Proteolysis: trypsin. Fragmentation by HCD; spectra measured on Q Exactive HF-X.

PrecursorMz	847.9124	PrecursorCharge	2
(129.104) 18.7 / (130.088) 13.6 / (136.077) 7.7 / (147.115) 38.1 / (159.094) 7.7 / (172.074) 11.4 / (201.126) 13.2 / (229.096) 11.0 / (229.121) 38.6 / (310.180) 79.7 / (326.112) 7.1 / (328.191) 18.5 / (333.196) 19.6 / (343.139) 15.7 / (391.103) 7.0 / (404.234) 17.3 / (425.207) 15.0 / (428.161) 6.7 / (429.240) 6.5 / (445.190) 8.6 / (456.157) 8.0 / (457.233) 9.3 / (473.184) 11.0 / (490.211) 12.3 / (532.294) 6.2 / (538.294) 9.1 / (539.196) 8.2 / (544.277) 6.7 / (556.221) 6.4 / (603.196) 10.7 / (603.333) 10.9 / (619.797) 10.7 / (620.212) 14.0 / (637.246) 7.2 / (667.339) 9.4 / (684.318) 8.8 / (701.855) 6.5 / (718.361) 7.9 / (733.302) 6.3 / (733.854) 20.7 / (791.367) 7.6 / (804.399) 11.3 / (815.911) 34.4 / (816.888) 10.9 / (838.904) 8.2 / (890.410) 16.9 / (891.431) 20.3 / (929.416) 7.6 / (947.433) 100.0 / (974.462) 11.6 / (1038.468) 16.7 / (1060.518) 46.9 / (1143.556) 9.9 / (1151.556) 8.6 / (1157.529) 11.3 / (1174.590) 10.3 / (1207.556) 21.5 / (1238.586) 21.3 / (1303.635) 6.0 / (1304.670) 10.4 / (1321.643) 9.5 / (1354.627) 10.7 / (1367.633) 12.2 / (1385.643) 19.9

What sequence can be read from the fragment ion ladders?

The uncharged mass of the precursor at m/z 847.9124 (2+) is 1693.810 Da.

y ladder (C-terminus first), start = water + proton (19.018):
y1 147.115: +128.097 = K
y2 310.180: +163.065 = Y
y3 425.207: +115.027 = D
y4 538.294: +113.087 = L/I
y5 667.339: +129.045 = E
y6 804.399: +137.060 = H
y7 891.431: +87.032 = S
y8 1038.468: +147.037 = M(+15.99)
y9 1151.556: +113.088 = L/I
y10 1238.586: +87.030 = S
y11 1367.633: +129.047 = E
From the final y ion to the whole peptide (MH+): 327.18 = a stretch that the mass alone does not identify

b series read N-terminus first; origin at a proton (1.007):
b2 229.121: +228.114 = possibly D + L/I, or E + V (order not shown)
b3 328.191: +99.070 = V
b4 457.233: +129.042 = E
b? 1157.529: +700.296 = a stretch that the mass alone does not identify
b? 1385.643: +228.114 = possibly D + L/I, or E + V (order not shown)
End of the b ladder to MH+ - H2O: 291.16 = possibly K + Y (order not shown)

Partial sequence: <gap 228.114>VESLM[Oxidation]SHELDYK. L stands for leucine or isoleucine, which have the same mass.

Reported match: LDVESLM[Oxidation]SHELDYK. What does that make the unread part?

LD accounts for the 228.114 gap (calc. 228.111).
Whole peptide: calculated 1693.787 Da, measured 1693.810.

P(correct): 0.99
Peak identities: 129.104 is y1-18; 130.088 is y1-17; 136.077 is imm Y; 147.115 is y1; 201.126 is a2; 229.121 is b2; 310.180 is y2; 328.191 is b3; 425.207 is y3; 429.240 is a4; 457.233 is b4; 538.294 is y4; 619.797 is y10^2; 667.339 is y5; 684.318 is y11^2; 701.855 is y12-64^2; 733.854 is y12^2; 791.367 is y13^2; 804.399 is y6; 815.911 is prec-64^2; 838.904 is prec-18^2; 891.431 is y7; 1038.468 is y8; 1151.556 is y9; 1157.529 is b10; 1174.590 is y10-64; 1238.586 is y10; 1303.635 is y11-64; 1321.643 is b12-64; 1367.633 is y11; 1385.643 is b12
Another precursor seems to contribute: NGGNFM[Oxidation]IGGDDAQAWK (2+, m/z 848.88): 172.074 is b2; 229.096 is b3; 333.196 is y2; 343.139 is b4; 404.234 is y3; 490.211 is b5; 532.294 is y4; 603.333 is y5; 637.246 is b6; 718.361 is y6; 890.410 is y8; 947.433 is y9; 1060.518 is y10; 1207.556 is y11; 1354.627 is y12